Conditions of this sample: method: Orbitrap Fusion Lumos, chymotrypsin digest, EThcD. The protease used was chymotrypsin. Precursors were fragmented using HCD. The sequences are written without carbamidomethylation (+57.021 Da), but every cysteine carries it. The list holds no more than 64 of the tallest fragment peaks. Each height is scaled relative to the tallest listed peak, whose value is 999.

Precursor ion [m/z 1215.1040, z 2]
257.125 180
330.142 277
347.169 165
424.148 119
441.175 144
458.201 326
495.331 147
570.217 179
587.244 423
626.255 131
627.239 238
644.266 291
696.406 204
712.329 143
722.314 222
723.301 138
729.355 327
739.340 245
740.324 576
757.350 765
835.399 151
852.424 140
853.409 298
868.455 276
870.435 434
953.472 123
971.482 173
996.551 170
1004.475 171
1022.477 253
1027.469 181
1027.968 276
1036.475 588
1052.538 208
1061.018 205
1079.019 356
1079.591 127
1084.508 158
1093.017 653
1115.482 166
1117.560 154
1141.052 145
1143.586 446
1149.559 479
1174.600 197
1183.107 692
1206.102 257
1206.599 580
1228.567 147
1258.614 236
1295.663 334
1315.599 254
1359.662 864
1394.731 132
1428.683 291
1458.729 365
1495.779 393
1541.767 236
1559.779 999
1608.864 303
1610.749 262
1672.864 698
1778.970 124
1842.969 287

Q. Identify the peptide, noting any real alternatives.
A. SNQQEGIITVTDM(+15.99)KGN(+0.98)NSHILL (confidence 95%)

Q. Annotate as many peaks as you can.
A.
257.13 → internal QQ
330.14 → b3+
441.18 → b4-NH3+
458.20 → b4+
495.33 → y4+
570.22 → b5-NH3+
587.24 → b5+
626.26 → b6-H2O+
627.24 → b6-NH3+
644.27 → b6+
696.41 → y6+
729.36 → a7+
739.34 → b7-H2O+
740.32 → b7-NH3+
757.35 → b7+
852.42 → b8-H2O+
853.41 → b8-NH3+
868.46 → y8+
870.44 → b8+
953.47 → b9-H2O+
971.48 → b9+
996.55 → y9+
1027.47 → b19-H2O++
1027.97 → b19-NH3++
1036.48 → b19++
1052.54 → b10-H2O+
1079.59 → y10-CH4SO+
1084.51 → b20-NH3++
1093.02 → b20++
1141.05 → b21-NH3++
1143.59 → y10+
1149.56 → b21++
1183.11 → precursor-CH4SO++
1206.10 → precursor-H2O++
1206.60 → precursor-NH3++
1258.61 → y11+
1295.66 → y12-CH4SO+
1359.66 → y12+
1394.73 → y13-CH4SO+
1458.73 → y13+
1495.78 → y14-CH4SO+
1541.77 → y14-H2O+
1559.78 → y14+
1608.86 → y15-CH4SO+
1672.86 → y15+
1778.97 → y17-CH4SO+
1842.97 → y17+